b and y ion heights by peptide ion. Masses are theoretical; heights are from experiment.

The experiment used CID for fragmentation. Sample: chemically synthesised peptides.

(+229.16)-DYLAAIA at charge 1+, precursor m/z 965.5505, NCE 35
- 876.50=100% b6
- 763.42=92% b5
- 692.38=37% b4
- 621.34=22% b3
- 508.26=10% b2
- 345.20=4% b1

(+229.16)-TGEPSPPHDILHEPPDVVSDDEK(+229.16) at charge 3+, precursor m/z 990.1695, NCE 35
- 820.42=100% b13++
- 1329.67=72% y10
- 665.34=31% y10++
- 755.90=28% b12++
- 630.82=27% b10++
- 687.37=22% b11++
- 574.28=20% b9++
- 1232.62=15% y9
- 517.28=13% b3
- 1020.54=12% y7
- 701.37=11% b5
- 1147.56=11% b9
- 1373.73=11% b11
- 505.32=10% y2
- 822.40=10% y5
- 1226.61=10% y20++
- 1639.83=9% b13
- 620.35=8% y3
- 974.98=8% b16++
- 1135.57=8% y8
- 1175.08=8% b20++
- 868.94=7% b14++
- 911.48=7% y14++
- 921.47=6% y6
- 1134.57=6% y18++
- 1260.64=6% b10
- 1458.72=6% y11
- 616.81=5% y9++
- 798.42=5% b6
- 376.28=4% y1
- 1032.53=3% b8
- 1074.05=3% b18++
- 1595.78=3% y12
- 516.77=2% b8++
- 735.37=2% y4
- 854.93=2% y13++
- 1024.52=2% b17++
- 1510.79=2% b12
- 388.24=1% b2
- 968.99=1% y15++
- 1319.65=1% y22++
- 1821.94=1% y14

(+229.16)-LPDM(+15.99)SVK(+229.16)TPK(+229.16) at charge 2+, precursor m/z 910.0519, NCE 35
- 555.33=100% b3
- 738.93=94% y9++
- 473.33=66% y2
- 1264.77=57% y7
- 343.25=52% b1
- 1476.85=50% y9
- 632.89=44% y7++
- 931.63=26% y4
- 888.47=24% b6
- 1346.78=20% b8
- 574.38=16% y3
- 1245.73=14% b7
- 1117.73=11% y6
- 376.28=10% y1
- 1030.70=10% y5
- 673.89=6% b8++
- 702.37=4% b4
- 559.37=3% y6++
- 623.37=3% b7++
- 789.40=3% b5
- 1379.80=3% y8
- 440.31=2% b2
- 515.85=2% y5++
- 690.40=2% y8++
- 722.42=2% b9++

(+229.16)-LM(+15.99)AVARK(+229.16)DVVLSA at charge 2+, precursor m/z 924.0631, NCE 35
- 836.02=100% b11++
- 680.41=95% b8++
- 779.48=81% b10++
- 879.54=61% b12++
- 729.95=28% b9++
- 679.42=8% y11++
- 622.90=7% b7++
- 887.53=7% b6
- 1187.73=7% y9
- 343.25=5% b1
- 752.94=5% y12++
- 1116.69=5% y8
- 660.40=4% b4
- 731.43=4% b5
- 960.59=4% y7
- 1286.80=4% y10
- 1357.84=3% y11
- 1504.87=3% y12
- 490.29=1% b2
- 594.37=1% y9++
- 643.90=1% y10++
- 1458.89=1% b9

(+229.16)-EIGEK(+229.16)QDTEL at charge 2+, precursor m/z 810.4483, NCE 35
- 629.86=100% b7++
- 744.90=66% b9++
- 574.80=24% y8++
- 680.38=18% b8++
- 658.36=14% b4
- 359.21=11% b1
- 1148.60=11% y8
- 962.54=8% y6
- 1261.68=8% y9
- 472.30=7% b2
- 572.34=7% b6++
- 508.31=6% b5++
- 529.32=3% b3
- 546.29=2% y7++
- 1015.62=2% b5
- 1091.58=2% y7

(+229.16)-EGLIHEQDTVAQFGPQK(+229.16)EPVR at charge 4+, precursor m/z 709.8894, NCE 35
- 743.42=100% y11++
- 642.40=99% b4
- 900.99=91% y14++
- 965.02=88% y15++
- 1029.54=72% y16++
- 792.96=59% y12++
- 576.30=57% b8++
- 643.87=52% y9++
- 843.48=50% y13++
- 454.76=45% b6++
- 518.78=39% b7++
- 529.32=37% b3
- 390.23=35% b5++
- 732.39=35% y17+++
- 570.34=32% y8++
- 779.46=29% b5
- 626.82=21% b9++
- 775.90=18% b12++
- 676.36=15% b10++
- 541.83=14% y7++
- 371.24=12% y3
- 908.50=10% b6
- 849.44=9% b13++
- 822.77=8% b18+++
- 888.15=8% b20+++
- 359.21=7% b1
- 1139.67=7% y8
- 770.08=6% y18+++
- 826.78=6% y20+++
- 877.95=5% b14++
- 416.23=4% b2
- 857.54=4% y5
- 985.60=4% y6
- 500.28=3% y4
- 601.00=3% y14+++
- 855.12=3% b19+++
- 1082.65=3% y7
- 1286.74=3% y9
- 429.27=2% y5++
- 686.70=2% y16+++
- 1036.56=2% b7
- 1098.07=2% y17++
- 1351.71=2% b10
- 493.30=1% y6++
- 495.95=1% y11+++
- 562.66=1% y13+++
- 926.48=1% b15++
- 990.50=1% b16++
- 1151.59=1% b8
- 1414.80=1% y10
- 1422.74=1% b11
- 1485.84=1% y11

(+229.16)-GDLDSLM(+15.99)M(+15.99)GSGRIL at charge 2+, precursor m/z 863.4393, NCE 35
- 630.33=100% b4
- 1096.55=50% y10
- 402.22=33% b2
- 797.89=17% b13++

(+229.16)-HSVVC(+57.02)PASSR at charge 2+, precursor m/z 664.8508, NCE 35
- 962.47=100% y9
- 776.37=39% y7
- 367.23=33% b1
- 875.44=31% y8
- 652.40=30% b4
- 553.33=27% b3
- 812.43=23% b5
- 517.27=21% y5
- 677.30=21% y6
- 454.26=20% b2
- 339.16=15% y6++
- 980.52=11% b7
- 406.72=9% b5++
- 1154.58=7% b9
- 455.24=6% b6++
- 490.76=4% b7++
- 534.28=3% b8++
- 1067.55=3% b8
- 262.15=2% y2
- 349.18=2% y3
- 481.74=2% y9++
- 577.79=2% b9++
- 420.22=1% y4

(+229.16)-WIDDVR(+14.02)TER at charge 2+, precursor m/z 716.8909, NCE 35
- 759.39=100% b4
- 644.36=91% b3
- 674.39=63% y5
- 789.42=57% y6
- 629.84=51% b8++
- 1258.66=26% b8
- 416.25=7% b1
- 529.33=5% b2
- 858.46=5% b5
- 904.45=5% y7
- 1028.57=5% b6
- 514.79=4% b6++
- 575.33=4% y4
- 1017.53=4% y8
- 405.21=3% y3
- 565.31=3% b7++
- 395.21=2% y6++
- 452.73=1% y7++
- 1129.62=1% b7

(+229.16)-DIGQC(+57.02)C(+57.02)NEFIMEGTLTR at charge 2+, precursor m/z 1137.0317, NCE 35
- 547.32=100% y5
- 1067.56=100% y9
- 807.40=92% y7
- 1206.51=92% b8
- 1466.66=92% b10
- 1353.58=83% b9
- 1815.78=83% y15
- 1630.70=58% y13
- 1726.74=58% b12
- 345.20=50% b1
- 458.28=50% b2
- 643.36=50% b4
- 676.36=50% y6
- 920.49=50% y8
- 1597.70=50% b11
- 1928.87=50% y16
- 1077.47=42% b7
- 1470.67=42% y12
- 803.39=33% b5
- 1310.64=33% y11
- 515.30=25% b3
- 879.88=25% y14++
- 963.42=25% b6
- 964.94=25% y16++
- 1196.60=25% y10
- 1758.76=8% y14

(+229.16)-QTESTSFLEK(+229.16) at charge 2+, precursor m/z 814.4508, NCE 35
- 1270.67=100% y9
- 1040.58=91% y7
- 1252.63=85% b9
- 376.28=83% y1
- 588.32=73% b3
- 358.23=52% b1
- 618.40=45% y3
- 505.32=44% y2
- 852.50=44% y5
- 1123.58=43% b8
- 1169.63=38% y8
- 765.47=36% y4
- 953.55=36% y6
- 675.35=32% b4
- 1010.50=31% b7
- 776.40=28% b5
- 863.43=26% b6
- 459.28=23% b2
- 477.28=1% y6++

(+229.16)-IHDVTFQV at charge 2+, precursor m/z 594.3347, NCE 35
- 535.80=100% b7++
- 942.52=16% b6
- 480.31=13% b2
- 694.41=11% b4
- 471.77=9% b6++
- 795.46=9% b5
- 845.42=7% y7
- 343.25=5% b1
- 398.23=5% b5++
- 246.14=4% y2
- 494.26=4% y4
- 393.21=3% y3
- 347.71=1% b4++

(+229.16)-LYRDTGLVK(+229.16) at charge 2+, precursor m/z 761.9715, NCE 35
- 746.50=100% y5
- 777.45=51% b4
- 376.28=46% y1
- 1147.67=30% b8
- 861.52=27% y6
- 662.42=18% b3
- 475.34=14% y2
- 645.45=13% y4
- 1048.60=12% b7
- 590.85=11% y8++
- 574.34=10% b8++
- 343.25=8% b1
- 878.49=8% b5
- 588.43=6% y3
- 1180.69=6% y8
- 506.32=5% b2
- 1017.63=4% y7
- 524.80=3% b7++
- 935.51=3% b6
- 389.23=2% b4++
- 431.27=1% y6++
- 468.26=1% b6++
- 509.32=1% y7++

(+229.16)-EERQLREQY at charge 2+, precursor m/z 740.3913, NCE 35
- 649.85=100% b8++
- 561.29=93% y8++
- 585.83=50% b7++
- 488.26=31% b2
- 708.37=30% y5
- 521.30=26% b6++
- 992.53=23% y7
- 359.21=20% b1
- 496.77=20% y7++
- 1121.57=17% y8
- 836.43=14% y6
- 644.36=11% b3
- 595.28=7% y4
- 885.50=4% b5
- 386.71=3% b4++
- 443.25=3% b5++
- 772.42=3% b4